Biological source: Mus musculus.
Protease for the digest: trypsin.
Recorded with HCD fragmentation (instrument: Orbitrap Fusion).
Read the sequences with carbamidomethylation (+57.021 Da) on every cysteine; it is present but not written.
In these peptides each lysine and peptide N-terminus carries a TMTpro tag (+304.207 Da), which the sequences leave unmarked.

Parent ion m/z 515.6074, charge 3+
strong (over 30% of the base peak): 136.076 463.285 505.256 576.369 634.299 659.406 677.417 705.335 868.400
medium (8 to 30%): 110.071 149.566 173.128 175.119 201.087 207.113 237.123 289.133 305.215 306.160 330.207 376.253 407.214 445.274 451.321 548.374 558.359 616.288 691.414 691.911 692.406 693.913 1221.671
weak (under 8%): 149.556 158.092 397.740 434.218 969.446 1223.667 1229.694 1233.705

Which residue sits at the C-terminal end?
Arginine (R)

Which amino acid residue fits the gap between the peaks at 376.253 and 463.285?
The spacing comes out at 87.032. That corresponds to serine (S), residue mass 87.032.

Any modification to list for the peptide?
No reportable modification.

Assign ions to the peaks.
y1 +R 175.12 | y2 +M 306.16 | y3 +Q 434.22 | y4 +A 505.26 | y5 +E 634.30 | y6 +A 705.34 | y7 +Y 868.40 | y8 +T 969.45 | b1 +A 376.25 | b2 +S 463.29 | b3 +L 576.37 | b4 +T 677.42 | y1-NH3 158.09 | y2-NH3 289.13 | y5-H2O 616.29 | b2-H2O 445.27 | b3-H2O 558.36 | b4-H2O 659.41 | a3 548.37 | AE internal 201.09 | Imm-Y 136.08 | intact tag 305.22

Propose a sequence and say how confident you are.
* ASLTYAEAQMR - confident, 99%

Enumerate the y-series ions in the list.
y1, y2, y3, y4, y5, y6, y7 and y8.

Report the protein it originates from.
Exosome complex exonuclease RRP44 (Dis3, Q9CSH3), residues 586 to 596.